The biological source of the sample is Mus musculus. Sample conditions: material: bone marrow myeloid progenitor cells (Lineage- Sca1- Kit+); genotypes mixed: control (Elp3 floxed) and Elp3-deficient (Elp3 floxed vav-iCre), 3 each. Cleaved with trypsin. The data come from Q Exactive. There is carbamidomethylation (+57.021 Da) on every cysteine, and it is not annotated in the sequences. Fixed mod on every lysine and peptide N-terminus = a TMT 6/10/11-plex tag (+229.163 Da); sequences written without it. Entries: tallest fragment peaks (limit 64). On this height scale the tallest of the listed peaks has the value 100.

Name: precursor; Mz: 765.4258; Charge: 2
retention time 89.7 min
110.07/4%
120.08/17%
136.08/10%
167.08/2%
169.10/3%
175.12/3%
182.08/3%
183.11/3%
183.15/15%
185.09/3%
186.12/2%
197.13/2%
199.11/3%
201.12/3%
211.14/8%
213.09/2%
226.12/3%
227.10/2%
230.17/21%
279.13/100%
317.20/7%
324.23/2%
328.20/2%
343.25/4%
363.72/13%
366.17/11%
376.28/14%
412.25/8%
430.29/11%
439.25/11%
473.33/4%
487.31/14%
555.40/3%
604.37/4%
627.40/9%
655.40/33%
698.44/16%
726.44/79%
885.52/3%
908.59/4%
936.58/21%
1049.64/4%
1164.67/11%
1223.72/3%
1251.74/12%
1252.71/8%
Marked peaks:
182.08  y1
279.13  y2
366.17  y3
317.20  b1
430.29  b2
487.31  b3
655.40  b5
726.44  b6
936.58  b8
698.44  a6
167.08  internal-SP-18
169.10  internal-PA
183.15  internal-PI-28
185.09  internal-SP
211.14  internal-PI
226.12  internal-GPA
324.23  internal-PII
439.25  internal-PIID
136.08  immonium Y
230.17  whole tag
Peptide candidates:
#1 SLGPAAPIIDSPY (very high)
Molecular formula: C68[13C]4H113N14[15N]O21
Error: +2.0 ppm
Explained intensity: 72%
Bond coverage: 9 of 12